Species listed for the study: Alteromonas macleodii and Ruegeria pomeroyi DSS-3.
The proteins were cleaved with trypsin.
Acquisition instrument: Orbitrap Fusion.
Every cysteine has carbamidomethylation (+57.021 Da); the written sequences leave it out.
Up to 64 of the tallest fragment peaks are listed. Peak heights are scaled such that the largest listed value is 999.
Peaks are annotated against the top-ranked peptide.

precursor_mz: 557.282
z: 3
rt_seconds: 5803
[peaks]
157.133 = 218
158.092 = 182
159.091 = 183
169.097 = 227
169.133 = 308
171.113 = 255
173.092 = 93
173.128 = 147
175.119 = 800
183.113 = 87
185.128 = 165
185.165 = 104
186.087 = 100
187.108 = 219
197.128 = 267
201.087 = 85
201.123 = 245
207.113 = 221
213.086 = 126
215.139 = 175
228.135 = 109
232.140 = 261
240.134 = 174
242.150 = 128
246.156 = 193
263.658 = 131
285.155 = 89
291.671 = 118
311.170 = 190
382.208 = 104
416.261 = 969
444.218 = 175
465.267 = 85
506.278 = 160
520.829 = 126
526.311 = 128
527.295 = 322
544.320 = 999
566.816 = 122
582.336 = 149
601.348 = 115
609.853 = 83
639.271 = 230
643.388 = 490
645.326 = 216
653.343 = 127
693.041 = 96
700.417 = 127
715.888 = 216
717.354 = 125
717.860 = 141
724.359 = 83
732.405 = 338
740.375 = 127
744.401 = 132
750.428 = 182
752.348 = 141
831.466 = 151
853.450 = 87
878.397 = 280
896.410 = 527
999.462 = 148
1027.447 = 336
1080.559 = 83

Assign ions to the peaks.
y5 at 544.320; y4 at 416.261; y1 at 175.119; b9 at 896.410; y6 at 643.388; b10 at 1027.447; y5-NH3 at 527.295; b9-H2O at 878.397; internal-IT-H2O at 197.128; internal-GL at 171.113; a2 at 201.123; b6 at 639.271; internal-LA-CO at 157.133; y2 at 246.156; y1-NH3 at 158.092; internal-IT at 215.139; internal-LA at 185.128; a10 at 999.462; internal-GLA at 242.150; internal-VQ at 228.135; internal-QG at 186.087; internal-VQG at 285.155

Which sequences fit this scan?
DITHGDLSGMVQGLAR (0.99)